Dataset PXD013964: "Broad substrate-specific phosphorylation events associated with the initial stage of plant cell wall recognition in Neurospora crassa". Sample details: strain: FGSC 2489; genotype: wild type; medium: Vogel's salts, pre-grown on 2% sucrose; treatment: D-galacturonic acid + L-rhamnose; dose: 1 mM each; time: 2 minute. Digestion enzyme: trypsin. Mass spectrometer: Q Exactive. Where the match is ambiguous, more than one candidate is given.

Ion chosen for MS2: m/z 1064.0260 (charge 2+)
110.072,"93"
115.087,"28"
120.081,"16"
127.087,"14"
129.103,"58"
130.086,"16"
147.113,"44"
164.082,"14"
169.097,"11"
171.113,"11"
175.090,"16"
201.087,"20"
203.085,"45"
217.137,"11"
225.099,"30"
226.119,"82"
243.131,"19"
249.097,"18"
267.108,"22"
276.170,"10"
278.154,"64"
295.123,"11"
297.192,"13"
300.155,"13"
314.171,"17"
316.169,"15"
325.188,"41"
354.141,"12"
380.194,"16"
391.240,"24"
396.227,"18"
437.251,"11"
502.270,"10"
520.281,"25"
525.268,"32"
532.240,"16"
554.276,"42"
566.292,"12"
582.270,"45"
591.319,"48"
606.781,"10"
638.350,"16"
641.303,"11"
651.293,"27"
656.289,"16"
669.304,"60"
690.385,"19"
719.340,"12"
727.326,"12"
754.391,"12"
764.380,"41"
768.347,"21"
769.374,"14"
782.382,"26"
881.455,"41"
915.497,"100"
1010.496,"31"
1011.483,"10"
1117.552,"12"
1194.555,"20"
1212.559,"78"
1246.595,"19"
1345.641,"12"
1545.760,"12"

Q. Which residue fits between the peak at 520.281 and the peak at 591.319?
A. It works out to 71.038, which fits alanine (A) (residue mass 71.037).

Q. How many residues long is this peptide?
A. The peptide has 19 residues.

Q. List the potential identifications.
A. AMLEHSLVESDPQVAEIMK - 99%

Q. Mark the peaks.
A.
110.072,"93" [H immonium]
115.087,"28" [?]
120.081,"16" [?]
127.087,"14" [?]
129.103,"58" [y1-H2O]
130.086,"16" [y1-NH3]
147.113,"44" [y1]
164.082,"14" [?]
169.097,"11" [?]
171.113,"11" [internal VA]
175.090,"16" [a2]
201.087,"20" [internal AE]
203.085,"45" [b2]
217.137,"11" [?]
225.099,"30" [internal HS]
226.119,"82" [internal PQ]
243.131,"19" [?]
249.097,"18" [internal EH-H2O]
267.108,"22" [internal EH]
276.170,"10" [?]
278.154,"64" [y2]
295.123,"11" [?]
297.192,"13" [?]
300.155,"13" [internal VAE]
314.171,"17" [internal AEI]
316.169,"15" [b3]
325.188,"41" [internal PQV]
354.141,"12" [internal EHS]
380.194,"16" [internal LEH]
391.240,"24" [y3]
396.227,"18" [internal PQVA]
437.251,"11" [internal HSLV]
502.270,"10" [y4-H2O]
520.281,"25" [y4]
525.268,"32" [internal PQVAE]
532.240,"16" [?]
554.276,"42" [a5]
566.292,"12" [?]
582.270,"45" [b5]
591.319,"48" [y5]
606.781,"10" [b11(2+)]
638.350,"16" [internal PQVAEI]
641.303,"11" [a6]
651.293,"27" [b6-H2O]
656.289,"16" [?]
669.304,"60" [b6]
690.385,"19" [y6]
719.340,"12" [b13(2+)]
727.326,"12" [?]
754.391,"12" [a7]
764.380,"41" [b7-H2O]
768.347,"21" [?]
769.374,"14" [?]
782.382,"26" [b7]
881.455,"41" [b8]
915.497,"100" [y8]
1010.496,"31" [b9]
1011.483,"10" [?]
1117.552,"12" [y10]
1194.555,"20" [b11-H2O]
1212.559,"78" [b11]
1246.595,"19" [y11]
1345.641,"12" [?]
1545.760,"12" [?]